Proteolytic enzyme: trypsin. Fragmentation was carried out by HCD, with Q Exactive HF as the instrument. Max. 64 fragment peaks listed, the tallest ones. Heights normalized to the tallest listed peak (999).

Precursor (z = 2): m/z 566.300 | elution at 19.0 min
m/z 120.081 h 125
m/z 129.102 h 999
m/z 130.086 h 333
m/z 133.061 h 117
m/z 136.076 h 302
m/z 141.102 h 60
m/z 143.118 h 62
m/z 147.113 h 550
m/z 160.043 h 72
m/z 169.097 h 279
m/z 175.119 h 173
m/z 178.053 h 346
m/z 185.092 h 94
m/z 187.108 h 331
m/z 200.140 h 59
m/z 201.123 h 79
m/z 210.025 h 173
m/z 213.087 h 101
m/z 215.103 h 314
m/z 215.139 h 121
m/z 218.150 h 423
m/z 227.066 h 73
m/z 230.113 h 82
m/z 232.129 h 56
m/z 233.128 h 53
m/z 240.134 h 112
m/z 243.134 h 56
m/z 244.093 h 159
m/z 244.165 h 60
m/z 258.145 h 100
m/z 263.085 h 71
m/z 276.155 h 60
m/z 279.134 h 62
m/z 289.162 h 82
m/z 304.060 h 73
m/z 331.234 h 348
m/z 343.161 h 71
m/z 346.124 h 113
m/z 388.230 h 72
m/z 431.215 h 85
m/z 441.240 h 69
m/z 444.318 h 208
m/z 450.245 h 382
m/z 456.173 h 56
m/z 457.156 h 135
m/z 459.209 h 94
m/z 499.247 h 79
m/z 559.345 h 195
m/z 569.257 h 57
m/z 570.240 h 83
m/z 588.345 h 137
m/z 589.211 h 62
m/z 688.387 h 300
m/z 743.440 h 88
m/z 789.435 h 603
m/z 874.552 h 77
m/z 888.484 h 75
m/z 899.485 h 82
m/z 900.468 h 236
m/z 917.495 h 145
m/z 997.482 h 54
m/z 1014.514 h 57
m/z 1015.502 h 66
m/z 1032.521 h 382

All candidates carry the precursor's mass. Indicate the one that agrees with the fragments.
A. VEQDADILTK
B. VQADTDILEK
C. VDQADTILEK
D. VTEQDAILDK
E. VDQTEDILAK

E
Compare the matched b and y ions: 2 for A, 3 for B, 7 for C, 4 for D and 11 for E.

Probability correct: 99%
What each peak is:
y1-18 129.102
y1-17 130.086
y1 147.113
a2 187.108
y2-18 200.140
y2-17 201.123
b2 215.103
y2 218.150
internal-QT 230.113
internal-DQ 244.093
y3 331.234
b3 343.161
internal-TED 346.124
y4 444.318
y8-18(2+) 450.245
internal-TEDI 459.209
y5 559.345
y6 688.387
y7 789.435
y8-18 899.485
y8-17 900.468
y8 917.495
y9-18 1014.514
y9-17 1015.502
y9 1032.521